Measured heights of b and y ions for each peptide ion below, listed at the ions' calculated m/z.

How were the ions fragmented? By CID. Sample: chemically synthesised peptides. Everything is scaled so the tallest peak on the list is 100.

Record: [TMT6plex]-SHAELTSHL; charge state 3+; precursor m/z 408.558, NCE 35
132.102	2	y(1)
227.634	26	b(2)^2
229.124	2	y(4)^2
263.153	25	b(3)^2
269.161	5	y(2)
285.666	2	y(5)^2
317.202	2	b(1)
327.674	72	b(4)^2
350.187	3	y(6)^2
356.193	100	y(3)
384.216	29	b(5)^2
385.706	9	y(7)^2
434.740	5	b(6)^2
454.261	47	b(2)
457.241	22	y(4)
478.256	7	b(7)^2
525.298	5	b(3)
546.785	22	b(8)^2
570.325	36	y(5)
654.341	4	b(4)
699.367	15	y(6)
770.404	4	y(7)
955.505	1	b(7)

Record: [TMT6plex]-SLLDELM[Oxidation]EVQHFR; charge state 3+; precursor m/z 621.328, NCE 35
230.127	4	y(3)^2
317.202	1	b(1)
322.187	5	y(2)
343.690	2	y(5)^2
408.212	1	y(6)^2
430.286	2	b(2)
459.246	7	y(3)
481.729	4	y(7)^2
538.271	3	y(8)^2
543.370	5	b(3)
587.305	12	y(4)
602.793	100	y(9)^2
658.397	8	b(4)
660.306	2	y(10)^2
686.373	7	y(5)
716.848	1	y(11)^2
770.898	3	b(11)^2
787.440	15	b(5)
815.416	9	y(6)
844.432	7	b(12)^2
900.524	9	b(6)
962.451	3	y(7)
1047.559	1	b(7)
1176.602	1	b(8)

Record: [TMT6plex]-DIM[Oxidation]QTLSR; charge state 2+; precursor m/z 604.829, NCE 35
175.119	14	y(1)
262.151	8	y(2)
302.674	1	y(5)^2
345.197	100	b(1)
375.235	15	y(3)
376.192	14	y(6)^2
432.734	1	y(7)^2
458.281	50	b(2)
476.283	15	y(4)
733.375	24	b(4)
751.377	28	y(6)
834.423	29	b(5)
864.461	69	y(7)
947.507	50	b(6)
1034.539	49	b(7)

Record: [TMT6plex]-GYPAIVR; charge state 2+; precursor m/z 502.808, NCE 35
175.119	36	y(1)
274.187	5	y(2)
287.192	9	b(1)
387.271	3	y(3)
450.255	35	b(2)
458.309	4	y(4)
547.308	2	b(3)
555.361	31	y(5)
618.345	62	b(4)
718.425	8	y(6)
731.429	100	b(5)
830.497	60	b(6)

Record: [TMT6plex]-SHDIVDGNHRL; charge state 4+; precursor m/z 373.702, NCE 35
199.447	2	y(5)^3
227.634	46	b(2)^2
270.156	4	y(4)^2
285.148	100	b(3)^2
288.203	10	y(2)
298.667	70	y(5)^2
308.507	2	y(8)^3
317.202	7	b(1)
341.690	83	b(4)^2
346.849	2	y(9)^3
356.180	26	y(6)^2
391.224	15	b(5)^2
392.535	2	y(10)^3
402.202	3	b(9)^3
405.714	71	y(7)^2
425.262	17	y(3)
448.737	78	b(6)^2
454.261	29	b(2)
462.257	35	y(8)^2
477.248	15	b(7)^2
519.770	30	y(9)^2
534.270	4	b(8)^2
539.305	2	y(4)
569.288	21	b(3)
596.326	5	y(5)
682.372	4	b(4)
711.353	10	y(6)
781.441	1	b(5)
810.422	3	y(7)

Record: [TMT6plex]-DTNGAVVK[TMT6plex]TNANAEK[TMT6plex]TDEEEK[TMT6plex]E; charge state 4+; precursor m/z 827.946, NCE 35
345.197	7	b(1)
446.245	1	b(2)
505.318	10	y(2)
560.288	4	b(3)
617.309	6	b(4)
622.374	15	b(8)^2
634.361	8	y(3)
672.898	7	b(9)^2
688.346	11	b(5)
689.348	4	y(14)^3
729.919	15	b(10)^2
733.393	21	y(8)^2
734.421	14	b(15)^3
763.404	15	y(4)
765.438	11	b(11)^2
768.104	8	b(16)^3
787.415	16	b(6)
797.914	6	y(9)^2
806.446	100	b(17)^3
808.434	13	y(15)^3
833.433	3	y(10)^2
841.457	11	y(16)^3
849.460	13	b(18)^3
857.978	5	b(13)^2
874.479	15	y(17)^3
886.483	8	b(7)
890.454	9	y(11)^2
892.446	49	y(5)
898.158	3	y(18)^3
917.166	8	y(19)^3
922.499	16	b(14)^2
925.973	8	y(12)^2
935.489	19	b(20)^3
955.180	9	y(20)^3
982.994	15	y(13)^2
988.862	19	y(21)^3
1007.473	7	y(6)
1033.518	16	y(14)^2
1054.575	3	b(21)^3
1101.128	2	b(15)^2
1108.521	8	y(7)
1151.652	1	b(16)^2
1209.166	3	b(17)^2
1212.147	4	y(15)^2
1261.681	3	y(16)^2
1311.215	1	y(17)^2
1402.729	1	b(20)^2
1465.779	1	y(8)

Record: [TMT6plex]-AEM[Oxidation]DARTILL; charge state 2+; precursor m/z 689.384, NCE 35
245.186	1	y(2)
301.207	6	b(1)
358.270	23	y(3)
430.250	13	b(2)
460.229	6	b(6)^2
510.753	6	b(7)^2
567.295	19	b(8)^2
615.419	4	y(5)
623.837	20	b(9)^2
686.456	14	y(6)
692.312	100	b(4)
763.349	3	b(5)
801.483	3	y(7)
948.518	6	y(8)
1077.561	3	y(9)

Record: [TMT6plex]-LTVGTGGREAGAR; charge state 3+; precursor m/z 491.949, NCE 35
175.119	11	y(1)
246.156	1	y(2)
303.178	6	y(3)
330.183	2	y(6)^2
343.254	9	b(1)
358.694	1	y(7)^2
374.215	29	y(4)
387.204	4	y(8)^2
437.728	2	y(9)^2
444.302	17	b(2)
466.239	11	y(10)^2
503.257	18	y(5)
515.773	6	y(11)^2
543.370	15	b(3)
550.817	26	b(9)^2
566.297	33	y(12)^2
586.335	8	b(10)^2
600.392	22	b(4)
614.846	29	b(11)^2
650.365	77	b(12)^2
659.358	100	y(6)
701.440	8	b(5)
758.461	4	b(6)
815.482	3	b(7)

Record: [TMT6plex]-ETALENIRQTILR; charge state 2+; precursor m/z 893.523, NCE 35
288.203	3	y(2)
359.213	11	b(1)
393.751	4	y(6)^2
401.287	1	y(3)
460.260	5	b(2)
502.335	3	y(4)
507.314	3	y(8)^2
531.298	13	b(3)
571.836	1	y(9)^2
578.830	2	b(8)^2
628.378	2	y(10)^2
630.393	16	y(5)
642.859	1	b(9)^2
644.382	14	b(4)
663.896	5	y(11)^2
693.383	14	b(10)^2
714.420	100	y(12)^2
749.925	14	b(11)^2
773.424	41	b(5)
786.494	4	y(6)
806.467	45	b(12)^2
887.467	3	b(6)
899.578	2	y(7)
1000.551	8	b(7)
1013.621	24	y(8)
1142.664	1	y(9)
1156.652	7	b(8)
1284.711	1	b(9)
1326.785	3	y(11)
1385.759	3	b(10)
1427.833	4	y(12)
1498.843	3	b(11)
1611.927	33	b(12)

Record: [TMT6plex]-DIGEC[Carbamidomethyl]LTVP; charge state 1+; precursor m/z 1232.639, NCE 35
458.281	1	b(2)
644.345	4	b(4)
804.376	6	b(5)
917.460	13	b(6)
1018.508	34	b(7)
1117.576	100	b(8)

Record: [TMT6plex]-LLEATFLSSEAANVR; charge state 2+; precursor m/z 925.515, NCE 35
274.187	1	y(2)
343.254	51	b(1)
388.230	4	y(3)
456.338	46	b(2)
459.267	6	y(4)
473.751	3	y(9)^2
530.305	49	y(5)
585.381	91	b(3)
656.418	48	b(4)
659.347	11	y(6)
697.849	3	y(13)^2
746.379	25	y(7)
754.391	1	y(14)^2
757.466	47	b(5)
833.411	72	y(8)
904.534	55	b(6)
946.495	53	y(9)
1017.618	55	b(7)
1093.564	56	y(10)
1104.650	25	b(8)
1191.682	4	b(9)
1194.611	71	y(11)
1265.648	100	y(12)
1320.725	23	b(10)
1391.762	18	b(11)
1394.691	70	y(13)
1462.799	13	b(12)
1507.775	80	y(14)
1576.842	12	b(13)
1675.910	17	b(14)

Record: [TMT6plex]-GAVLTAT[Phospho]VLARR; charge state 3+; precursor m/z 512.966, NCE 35
166.114	1	y(2)^2
175.119	11	y(1)
201.632	2	y(3)^2
258.174	16	y(4)^2
287.192	1	b(1)
307.708	100	y(5)^2
331.220	3	y(2)
358.229	3	b(2)
398.215	4	y(6)^2
402.257	9	y(3)
433.734	3	y(7)^2
457.297	9	b(3)
484.258	12	y(8)^2
515.341	2	y(4)
540.800	2	y(9)^2
570.381	12	b(4)
614.410	2	y(5)
625.853	2	y(11)^2
671.429	9	b(5)
681.889	11	b(11)^2
742.466	4	b(6)
866.461	2	y(7)
1135.633	1	b(9)

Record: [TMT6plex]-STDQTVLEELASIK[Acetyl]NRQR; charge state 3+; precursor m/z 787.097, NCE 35
230.143	9	y(3)^2
287.164	4	y(4)^2
303.178	4	y(2)
317.202	6	b(1)
372.217	15	y(5)^2
418.250	2	b(2)
459.279	1	y(3)
507.794	3	y(8)^2
533.277	56	b(3)
564.336	30	y(9)^2
628.857	38	y(10)^2
661.335	9	b(4)
743.427	11	y(5)
749.920	9	y(12)^2
762.383	14	b(5)
849.979	9	y(14)^2
856.511	5	y(6)
861.452	45	b(6)
914.008	100	y(15)^2
943.543	2	y(7)
971.521	7	y(16)^2
974.536	14	b(7)
1014.580	6	y(8)
1022.045	16	y(17)^2
1029.057	15	b(16)^2
1093.087	23	b(17)^2
1103.578	36	b(8)
1232.621	9	b(9)
1256.707	4	y(10)
1345.705	6	b(10)
1416.742	5	b(11)
1503.774	2	b(12)
1786.964	1	b(14)